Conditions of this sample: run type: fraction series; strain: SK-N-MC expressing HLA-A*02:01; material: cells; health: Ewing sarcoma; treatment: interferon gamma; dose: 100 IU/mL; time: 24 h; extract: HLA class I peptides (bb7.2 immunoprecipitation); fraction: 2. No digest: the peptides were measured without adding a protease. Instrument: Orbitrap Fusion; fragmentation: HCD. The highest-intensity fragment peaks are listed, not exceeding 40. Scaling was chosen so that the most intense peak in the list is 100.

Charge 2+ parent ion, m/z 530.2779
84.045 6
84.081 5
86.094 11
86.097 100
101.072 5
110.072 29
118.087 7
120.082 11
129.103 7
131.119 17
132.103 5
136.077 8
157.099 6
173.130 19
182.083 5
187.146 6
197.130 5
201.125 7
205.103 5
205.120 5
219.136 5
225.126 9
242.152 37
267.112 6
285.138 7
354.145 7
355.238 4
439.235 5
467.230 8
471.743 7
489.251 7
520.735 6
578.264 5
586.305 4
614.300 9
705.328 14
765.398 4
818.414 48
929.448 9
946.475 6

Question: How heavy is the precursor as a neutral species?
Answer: Multiplying (m/z − 1.00728) by 2 gives a neutral mass of 1058.541 Da.

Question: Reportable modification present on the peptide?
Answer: None to report.

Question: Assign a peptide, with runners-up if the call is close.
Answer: IQLSEHFSV - confident

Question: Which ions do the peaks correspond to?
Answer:
mz,ion
84.045,imm(E-H2O)
86.097,imm(L/I)
101.072,imm(Q)
110.072,imm(H)
118.087,y1
120.082,imm(F)
173.130,int(LS-CO)
201.125,int(LS)
205.120,y2
225.126,b2-NH3
242.152,b2
267.112,int(EH)
285.138,int(HF)
354.145,int(SEH)
355.238,b3
467.230,int(LSEH)
471.743,b8++
489.251,y4
705.328,y6
818.414,y7
929.448,y8-NH3
946.475,y8

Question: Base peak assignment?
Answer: You are looking at imm(L/I) at m/z 86.097, which corresponds to the immonium ion of leucine or isoleucine.

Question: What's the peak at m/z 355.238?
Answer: At m/z 355.238: b3, corresponding to the first 3 residues (IQL), charge 1+.

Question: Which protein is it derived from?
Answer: Myomesin-2 (MYOM2, P54296), residues 1385 to 1393.